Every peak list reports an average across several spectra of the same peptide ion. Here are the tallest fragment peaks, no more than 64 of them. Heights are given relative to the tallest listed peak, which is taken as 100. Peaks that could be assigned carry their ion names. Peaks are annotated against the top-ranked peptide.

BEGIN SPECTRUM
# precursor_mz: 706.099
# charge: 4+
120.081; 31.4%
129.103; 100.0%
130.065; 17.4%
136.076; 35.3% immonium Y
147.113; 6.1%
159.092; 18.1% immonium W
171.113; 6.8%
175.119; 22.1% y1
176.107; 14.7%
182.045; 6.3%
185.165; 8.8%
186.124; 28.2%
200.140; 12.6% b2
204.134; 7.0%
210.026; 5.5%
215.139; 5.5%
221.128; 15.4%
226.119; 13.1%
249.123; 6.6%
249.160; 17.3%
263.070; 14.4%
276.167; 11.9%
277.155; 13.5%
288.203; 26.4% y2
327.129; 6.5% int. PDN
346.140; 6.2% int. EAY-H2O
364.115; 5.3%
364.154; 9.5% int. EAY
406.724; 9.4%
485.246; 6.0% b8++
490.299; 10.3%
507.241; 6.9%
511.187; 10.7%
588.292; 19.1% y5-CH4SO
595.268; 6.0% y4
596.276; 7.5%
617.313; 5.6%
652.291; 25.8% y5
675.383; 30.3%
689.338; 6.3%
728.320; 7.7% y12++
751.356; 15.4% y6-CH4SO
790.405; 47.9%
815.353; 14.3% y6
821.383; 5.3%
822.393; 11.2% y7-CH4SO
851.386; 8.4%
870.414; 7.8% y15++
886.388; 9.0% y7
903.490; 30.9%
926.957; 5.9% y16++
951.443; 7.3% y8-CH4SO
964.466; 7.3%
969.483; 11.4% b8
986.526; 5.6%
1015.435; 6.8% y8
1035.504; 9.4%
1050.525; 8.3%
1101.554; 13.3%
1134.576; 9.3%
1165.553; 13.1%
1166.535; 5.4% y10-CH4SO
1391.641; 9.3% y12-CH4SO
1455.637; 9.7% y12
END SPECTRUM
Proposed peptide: AKKPDNWEIVGKPQSQEAYGC[Carbamidomethyl]M[Oxidation]LR, 0.90
PTMs: carbamidomethylation on C21 and oxidation on M22; Bonds covered: 11 of 23; Protein's organism: Escherichia coli; Order not shown by the fragments: A1-K2, K3-E8, V10-K12, P13-Q16, C21-M22

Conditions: The sample was obtained from Escherichia coli. The technique used to fragment the peptides was HCD.